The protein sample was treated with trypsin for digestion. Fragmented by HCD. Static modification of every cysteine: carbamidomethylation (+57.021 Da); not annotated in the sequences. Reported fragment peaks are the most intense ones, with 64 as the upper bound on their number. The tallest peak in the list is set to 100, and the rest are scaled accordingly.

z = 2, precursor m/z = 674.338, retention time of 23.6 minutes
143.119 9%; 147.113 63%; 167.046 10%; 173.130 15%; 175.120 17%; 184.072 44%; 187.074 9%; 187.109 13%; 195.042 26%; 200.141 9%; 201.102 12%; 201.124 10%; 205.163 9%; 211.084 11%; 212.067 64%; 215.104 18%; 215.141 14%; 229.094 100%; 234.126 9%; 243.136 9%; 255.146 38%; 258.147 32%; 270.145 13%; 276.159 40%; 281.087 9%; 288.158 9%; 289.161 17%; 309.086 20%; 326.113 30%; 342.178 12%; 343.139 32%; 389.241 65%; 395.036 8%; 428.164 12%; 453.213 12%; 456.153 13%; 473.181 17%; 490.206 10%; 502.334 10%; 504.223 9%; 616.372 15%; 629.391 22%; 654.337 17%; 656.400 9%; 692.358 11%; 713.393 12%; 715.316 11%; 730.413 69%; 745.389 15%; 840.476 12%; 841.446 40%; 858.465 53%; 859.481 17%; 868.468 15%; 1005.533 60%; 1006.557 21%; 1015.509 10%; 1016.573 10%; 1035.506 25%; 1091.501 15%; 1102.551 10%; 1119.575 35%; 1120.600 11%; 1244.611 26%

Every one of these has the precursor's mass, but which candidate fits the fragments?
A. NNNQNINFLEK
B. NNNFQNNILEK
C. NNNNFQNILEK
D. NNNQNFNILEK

NNNFQNNILEK, labeled B.

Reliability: near certain
Assignments:
  147.113 y1
  201.102 a2
  211.084 b2-H2O
  212.067 b2-NH3
  215.141 LE-CO internal
  229.094 b2
  243.136 LE internal
  258.147 y2-H2O
  276.159 y2
  326.113 b3-NH3
  342.178 NNI internal
  343.139 b3
  389.241 y3
  473.181 b4-NH3
  490.206 b4
  504.223 NNFQ internal
  616.372 y5
  713.393 y6-NH3
  730.413 y6
  841.446 y7-NH3
  858.465 y7
  1005.533 y8
  1102.551 y9-NH3
  1119.575 y9